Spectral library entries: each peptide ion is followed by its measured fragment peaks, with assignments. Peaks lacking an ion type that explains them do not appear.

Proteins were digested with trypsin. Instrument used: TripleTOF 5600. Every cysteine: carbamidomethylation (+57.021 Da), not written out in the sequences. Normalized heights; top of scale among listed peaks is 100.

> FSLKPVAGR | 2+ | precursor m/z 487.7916
120.081 11 imm(F)
169.132 9 int PV-28
175.117 5 y1
197.128 6 int PV
207.114 6 a2
215.114 4 y2-17
217.096 4 b2-18
235.110 6 b2
268.165 6 int PVA
286.152 7 y3-17
303.177 3 y3
330.179 4 b3-18
385.226 3 y4-17
402.247 5 y4
414.258 2 y8^2+
478.782 3 precursor-18^2+
482.270 4 y5-17
499.298 100 y5
610.362 2 y6-17
627.392 14 y6
740.491 6 y7
827.515 4 y8
Chance of being right: 99%